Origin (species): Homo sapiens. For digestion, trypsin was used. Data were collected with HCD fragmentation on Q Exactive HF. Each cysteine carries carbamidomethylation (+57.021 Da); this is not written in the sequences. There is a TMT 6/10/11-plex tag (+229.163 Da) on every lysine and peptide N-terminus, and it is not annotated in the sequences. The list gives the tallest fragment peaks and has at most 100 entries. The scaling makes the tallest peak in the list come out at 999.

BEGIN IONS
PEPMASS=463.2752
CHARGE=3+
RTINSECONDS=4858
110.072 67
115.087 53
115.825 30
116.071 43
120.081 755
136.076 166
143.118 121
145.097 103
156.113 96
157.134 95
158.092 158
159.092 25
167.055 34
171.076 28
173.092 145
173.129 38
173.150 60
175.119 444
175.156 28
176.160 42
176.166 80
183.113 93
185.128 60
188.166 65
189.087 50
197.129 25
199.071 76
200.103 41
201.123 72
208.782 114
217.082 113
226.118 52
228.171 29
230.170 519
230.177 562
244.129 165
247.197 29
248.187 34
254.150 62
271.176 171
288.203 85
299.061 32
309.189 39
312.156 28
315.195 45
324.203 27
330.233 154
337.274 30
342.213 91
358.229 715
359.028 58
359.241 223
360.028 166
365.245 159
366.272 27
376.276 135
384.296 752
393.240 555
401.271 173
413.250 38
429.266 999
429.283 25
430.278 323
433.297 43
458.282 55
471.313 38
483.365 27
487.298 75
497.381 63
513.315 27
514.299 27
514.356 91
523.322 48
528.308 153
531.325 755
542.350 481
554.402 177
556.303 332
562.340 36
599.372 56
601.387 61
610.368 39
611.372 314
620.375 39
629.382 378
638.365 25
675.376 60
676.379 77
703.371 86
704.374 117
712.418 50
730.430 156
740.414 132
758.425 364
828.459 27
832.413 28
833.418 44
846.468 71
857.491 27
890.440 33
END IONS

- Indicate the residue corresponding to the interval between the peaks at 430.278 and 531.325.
  Observed difference: 101.047. Matching residue: threonine (T). Residue mass: 101.048.

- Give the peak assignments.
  [(175.119, "y1"), (288.203, "y2"), (359.241, "y3"), (430.278, "y4"), (531.325, "y5"), (846.468, "y8"), (358.229, "b1"), (429.266, "b2"), (542.350, "b3"), (629.382, "b4"), (758.425, "b5"), (857.491, "b6"), (158.092, "y1-17"), (271.176, "y2-17"), (342.213, "y3-17"), (413.250, "y4-17"), (513.315, "y5-18"), (514.299, "y5-17"), (828.459, "y8-18"), (611.372, "b4-18"), (740.414, "b5-18"), (330.233, "a1"), (401.271, "a2"), (514.356, "a3"), (601.387, "a4"), (730.430, "a5"), (145.097, "internal-TA-28"), (157.134, "internal-AL-28"), (173.092, "internal-TA"), (173.129, "internal-LS-28"), (183.113, "internal-LS-18"), (185.128, "internal-AL"), (189.087, "internal-SE-28"), (199.071, "internal-SE-18"), (201.123, "internal-LS"), (217.082, "internal-SE"), (226.118, "internal-TAA-18"), (244.129, "internal-TAA"), (230.170, "intact tag")]

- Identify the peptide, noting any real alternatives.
  QALSEVTAALR (prob. 0.99)

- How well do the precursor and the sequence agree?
  Against the calculated m/z of 463.2751, the error is +0.3 ppm.

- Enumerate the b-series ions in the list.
  b1, b2, b3, b4, b5 and b6.

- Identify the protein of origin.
  Stromal interaction molecule 1 (STIM1, Q13586), residues 414 to 424.